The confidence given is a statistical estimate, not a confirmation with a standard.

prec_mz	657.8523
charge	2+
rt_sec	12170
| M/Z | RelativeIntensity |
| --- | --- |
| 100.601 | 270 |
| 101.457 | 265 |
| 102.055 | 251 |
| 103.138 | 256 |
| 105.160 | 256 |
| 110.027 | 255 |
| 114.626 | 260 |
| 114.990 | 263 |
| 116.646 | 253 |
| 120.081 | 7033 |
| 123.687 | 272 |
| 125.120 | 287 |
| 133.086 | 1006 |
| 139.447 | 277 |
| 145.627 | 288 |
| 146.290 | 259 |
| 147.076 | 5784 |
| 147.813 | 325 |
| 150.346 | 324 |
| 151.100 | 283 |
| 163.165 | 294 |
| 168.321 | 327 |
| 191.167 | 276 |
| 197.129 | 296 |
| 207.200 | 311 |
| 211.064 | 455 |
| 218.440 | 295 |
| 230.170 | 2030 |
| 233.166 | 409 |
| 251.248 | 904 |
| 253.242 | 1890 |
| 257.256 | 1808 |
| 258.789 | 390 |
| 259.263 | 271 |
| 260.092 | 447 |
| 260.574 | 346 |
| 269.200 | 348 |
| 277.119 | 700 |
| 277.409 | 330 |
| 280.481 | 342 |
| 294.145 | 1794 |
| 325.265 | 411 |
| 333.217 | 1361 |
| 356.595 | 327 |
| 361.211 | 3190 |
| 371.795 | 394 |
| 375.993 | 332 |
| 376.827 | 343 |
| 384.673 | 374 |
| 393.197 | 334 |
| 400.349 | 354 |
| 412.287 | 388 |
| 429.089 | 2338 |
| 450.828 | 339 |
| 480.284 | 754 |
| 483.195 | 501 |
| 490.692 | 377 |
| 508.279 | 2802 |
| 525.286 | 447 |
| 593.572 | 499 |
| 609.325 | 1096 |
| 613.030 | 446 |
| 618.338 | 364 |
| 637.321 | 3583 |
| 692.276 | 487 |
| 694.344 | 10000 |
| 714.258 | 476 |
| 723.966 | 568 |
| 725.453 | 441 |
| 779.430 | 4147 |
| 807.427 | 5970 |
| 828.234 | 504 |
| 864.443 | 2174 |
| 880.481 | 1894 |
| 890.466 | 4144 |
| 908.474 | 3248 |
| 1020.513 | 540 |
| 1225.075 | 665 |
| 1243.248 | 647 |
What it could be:
1. (+229.16)-MFEGLTLFQ - 99%
Modifications: a TMT 6/10/11-plex tag on the N-terminus
Chemical formula: C59[13C]4H96N11[15N]O16S
Theoretical neutral mass: 1313.6893 Da
Precursor error: +0.6 ppm
Fragment assignments: [(102.055, "Imm-E"), (120.081, "Imm-F"), (147.076, "y1"), (230.170, "whole tag"), (277.119, "y2-NH3"), (294.145, "y2"), (333.217, "a1"), (361.211, "b1"), (480.284, "a2"), (508.279, "b2"), (609.325, "a3"), (637.321, "b3"), (694.344, "b4"), (779.430, "a5"), (807.427, "b5"), (880.481, "a6"), (890.466, "b6-H2O"), (908.474, "b6")]

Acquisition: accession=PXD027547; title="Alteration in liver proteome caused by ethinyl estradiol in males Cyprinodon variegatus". In terms of species, the sample is from Cyprinodon variegatus. The study asks how the synthetic estrogen ethinyl estradiol changes the liver proteome of adult male sheepshead minnow. Fish were exposed to 100 ng/L ethinyl estradiol or a DMSO solvent control for 7 days. Five pools per treatment, each of three fish, were labelled in one TMT10-plex set and split into 8 fractions. Conditions of this sample: run type: fraction series; material: liver; sex: male; TMT mix: 5 ethinyl estradiol 100 ng/L pools and 5 solvent control (DMSO) pools; time: 7 days exposure. Protein digestion was performed with trypsin. The data come from LTQ Orbitrap Elite.